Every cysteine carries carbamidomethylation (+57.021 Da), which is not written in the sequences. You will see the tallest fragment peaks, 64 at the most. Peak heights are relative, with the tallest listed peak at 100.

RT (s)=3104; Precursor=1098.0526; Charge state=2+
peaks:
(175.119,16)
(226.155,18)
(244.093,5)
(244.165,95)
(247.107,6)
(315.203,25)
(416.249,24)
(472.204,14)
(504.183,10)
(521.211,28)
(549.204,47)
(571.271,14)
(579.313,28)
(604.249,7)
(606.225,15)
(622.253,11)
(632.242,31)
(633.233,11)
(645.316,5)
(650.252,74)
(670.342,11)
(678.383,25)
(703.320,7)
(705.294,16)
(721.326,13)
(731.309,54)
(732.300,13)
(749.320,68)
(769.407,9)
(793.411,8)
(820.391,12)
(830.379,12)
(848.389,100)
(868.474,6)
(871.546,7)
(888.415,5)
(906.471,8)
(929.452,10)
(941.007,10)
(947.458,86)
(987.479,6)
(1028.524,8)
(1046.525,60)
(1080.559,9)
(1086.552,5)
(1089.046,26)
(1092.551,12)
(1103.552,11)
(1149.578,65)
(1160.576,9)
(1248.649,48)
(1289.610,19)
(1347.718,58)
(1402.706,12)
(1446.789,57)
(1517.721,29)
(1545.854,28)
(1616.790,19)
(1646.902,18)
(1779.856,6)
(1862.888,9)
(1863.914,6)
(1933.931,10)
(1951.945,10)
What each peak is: b8 at 848.389; y2 at 244.165; b9 at 947.458; b6 at 650.252; b7 at 749.320; y11 at 1149.578; b10 at 1046.525; y13 at 1347.718; y14 at 1446.789; b7-H2O at 731.309; y12 at 1248.649; b5 at 549.204; b6-H2O at 632.242; b15 at 1517.721; a5 at 521.211; y5 at 579.313; y15 at 1545.854; prec-H2O++ at 1089.046; y6 at 678.383; y3 at 315.203; y4 at 416.249; b16 at 1616.790; b13 at 1289.610; y2-H2O at 226.155; y16 at 1646.902; a7 at 721.326; b7-NH3 at 732.300; b8-H2O at 830.379; b14 at 1402.706; a8 at 820.391; y10 at 1092.551; b11 at 1103.552; b6-NH3 at 633.233; b19-H2O at 1933.931; b9-H2O at 929.452; b19 at 1951.945; b18-H2O at 1862.888; b12 at 1160.576; y7 at 793.411; b10-H2O at 1028.524; b17 at 1779.856; int. GGE at 244.093; b13++ at 645.316
Sequences that fit:
1. [Gln->pyro-Glu]-QEGNHTVVVVGGEIDVYTAPK, probability 0.99
Monoisotopic mass: 2194.0906 Da | Intensity explained: 87% | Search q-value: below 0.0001 | Neutral mass: 2194.091 Da

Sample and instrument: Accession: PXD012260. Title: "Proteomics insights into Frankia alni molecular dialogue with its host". Taxonomy: Frankia alni ACN14a. Recorded for this sample: strain: ACN14a. Protease: trypsin. Mass spectrometer used: Q Exactive.